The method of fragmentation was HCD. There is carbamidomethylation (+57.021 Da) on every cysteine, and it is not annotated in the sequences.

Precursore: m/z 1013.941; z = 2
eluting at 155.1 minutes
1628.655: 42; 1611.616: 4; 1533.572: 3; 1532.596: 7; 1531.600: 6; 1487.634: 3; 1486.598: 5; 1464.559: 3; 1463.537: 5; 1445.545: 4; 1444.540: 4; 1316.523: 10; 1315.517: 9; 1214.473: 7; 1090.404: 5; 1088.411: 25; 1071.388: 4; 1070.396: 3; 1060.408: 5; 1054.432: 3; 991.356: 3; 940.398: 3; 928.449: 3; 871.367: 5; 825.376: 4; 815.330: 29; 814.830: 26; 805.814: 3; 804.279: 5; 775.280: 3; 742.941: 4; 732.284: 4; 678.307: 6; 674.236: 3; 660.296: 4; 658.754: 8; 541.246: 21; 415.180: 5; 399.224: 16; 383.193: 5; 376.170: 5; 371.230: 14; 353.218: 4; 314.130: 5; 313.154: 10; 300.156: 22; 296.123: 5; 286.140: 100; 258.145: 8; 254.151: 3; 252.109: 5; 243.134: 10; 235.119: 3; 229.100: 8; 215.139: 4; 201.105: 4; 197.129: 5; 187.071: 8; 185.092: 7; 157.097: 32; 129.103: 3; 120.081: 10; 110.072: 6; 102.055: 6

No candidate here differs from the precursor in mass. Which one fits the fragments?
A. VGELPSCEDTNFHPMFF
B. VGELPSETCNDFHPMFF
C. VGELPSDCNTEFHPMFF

Chosen: B (VGELPSETCNDFHPMFF). The number of matched b and y ions is 13 for A, 17 for B and 13 for C.

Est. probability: 99%
Assignments: Imm-E at 102.055 | Imm-H at 110.072 | Imm-F at 120.081 | a2 at 129.103 | b2 at 157.097 | internal PS at 185.092 | internal GE at 187.071 | internal PM-CO at 201.105 | internal EL-CO at 215.139 | internal PM at 229.100 | internal HP at 235.119 | internal EL at 243.134 | a3 at 258.145 | b3 at 286.140 | internal GEL at 300.156 | y2 at 313.154 | a4 at 371.230 | internal PMF at 376.170 | b4 at 399.224 | internal PSET at 415.180 | y4 at 541.246 | y5 at 678.307 | y13-H2O++ at 805.814 | y13++ at 814.830 | y13++ M+1 at 815.330 | y6 at 825.376 | y14++ at 871.367 | y7 at 940.398 | y8 at 1054.432 | y9 at 1214.473 | y10 at 1315.517 | y10 M+1 at 1316.523 | y11 at 1444.540 | y11 M+1 at 1445.545 | b13 at 1486.598 | y12 at 1531.600 | y12 M+1 at 1532.596 | y13-NH3 at 1611.616 | y13 at 1628.655